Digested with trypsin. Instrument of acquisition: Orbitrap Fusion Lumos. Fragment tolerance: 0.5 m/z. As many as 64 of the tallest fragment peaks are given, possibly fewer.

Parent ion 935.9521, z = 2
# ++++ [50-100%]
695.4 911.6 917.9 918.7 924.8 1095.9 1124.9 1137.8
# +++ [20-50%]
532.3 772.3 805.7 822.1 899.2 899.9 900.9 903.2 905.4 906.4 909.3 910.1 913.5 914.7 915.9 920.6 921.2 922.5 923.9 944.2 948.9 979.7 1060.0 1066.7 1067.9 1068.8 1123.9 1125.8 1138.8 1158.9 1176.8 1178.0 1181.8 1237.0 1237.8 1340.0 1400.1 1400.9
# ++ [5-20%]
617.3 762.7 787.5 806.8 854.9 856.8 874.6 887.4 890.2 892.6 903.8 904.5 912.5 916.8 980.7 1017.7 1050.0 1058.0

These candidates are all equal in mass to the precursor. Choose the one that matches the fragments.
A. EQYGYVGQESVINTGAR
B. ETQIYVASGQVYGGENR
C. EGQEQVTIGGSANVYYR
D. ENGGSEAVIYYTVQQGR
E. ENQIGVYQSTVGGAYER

B, i.e. ETQIYVASGQVYGGENR. Matched b and y ions stand at 0 for A, 12 for B, 1 for C, 0 for D and 1 for E.

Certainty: confident
Interpreted peaks: 532.3 = y5 | 617.3 = b5-H2O | 695.4 = y6 | 787.5 = b7-H2O | 805.7 = b7 | 806.8 = b7 M+1 | 874.6 = b8-H2O | 892.6 = b8 | 904.5 = y8-H2O | 922.5 = y8 | 979.7 = y9 | 980.7 = y9 M+1 | 1066.7 = y10 | 1137.8 = y11 | 1138.8 = y11 M+1 | 1176.8 = b11 | 1178.0 = b11 M+1 | 1237.0 = y12 | 1340.0 = b12 | 1400.1 = y13 | 1400.9 = y13 M+1